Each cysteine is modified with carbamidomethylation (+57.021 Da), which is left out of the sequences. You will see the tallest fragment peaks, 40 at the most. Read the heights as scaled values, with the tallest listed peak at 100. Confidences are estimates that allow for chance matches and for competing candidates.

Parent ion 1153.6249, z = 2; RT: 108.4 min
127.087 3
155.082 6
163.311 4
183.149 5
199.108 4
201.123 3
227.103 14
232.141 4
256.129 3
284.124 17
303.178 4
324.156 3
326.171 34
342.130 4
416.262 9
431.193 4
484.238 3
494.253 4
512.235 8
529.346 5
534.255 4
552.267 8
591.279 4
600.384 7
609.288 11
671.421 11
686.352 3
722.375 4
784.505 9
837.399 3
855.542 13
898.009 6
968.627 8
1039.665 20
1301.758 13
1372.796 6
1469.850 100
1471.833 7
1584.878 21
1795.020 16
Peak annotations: 1469.850 is y15 | 326.171 is PLD internal | 1584.878 is y16 | 1039.665 is y11 | 284.124 is GPE internal | 1795.020 is y18 | 227.103 is PE internal | 1301.758 is y13 | 855.542 is y9 | 609.288 is b6 | 671.421 is y7 | 784.505 is y8 | 416.262 is y4 | 552.267 is PEPLD internal | 512.235 is b5 | 968.627 is y10 | 600.384 is y6 | 155.082 is GP internal | 1372.796 is y14 | 898.009 is y18^2+ | 529.346 is y5 | 431.193 is DPAF internal | 303.178 is y3 | 722.375 is b7 | 591.279 is b6-18 | 199.108 is PE-28 internal | 232.141 is y2 | 127.087 is GP-28 internal | 324.156 is PEP internal | 484.238 is a5 | 837.399 is b8 | 201.123 is a2
Candidate: DLGPEPLDPAFDALALAAILAGR
Estimated confidence: very high
Molecular formula: C105H168N26O32; Monoisotopic mass: 2305.2318 Da; Error: +1.5 ppm; Backbone bonds with an ion: 16 of 22; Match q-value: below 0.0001; Precursor neutral mass: 2305.235 Da; Order taken from the database: D1-E5, F11-D12, G22-R23

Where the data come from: The material is from Moorella thermoacetica ATCC 39073. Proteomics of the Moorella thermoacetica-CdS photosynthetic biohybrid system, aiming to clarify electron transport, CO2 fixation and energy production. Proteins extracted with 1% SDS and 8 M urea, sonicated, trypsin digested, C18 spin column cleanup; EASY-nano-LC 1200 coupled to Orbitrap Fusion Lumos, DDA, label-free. The sample: strain: ATCC 39073. The digesting enzyme was trypsin. Peptides were fragmented with HCD and the spectra were recorded on Orbitrap Fusion Lumos.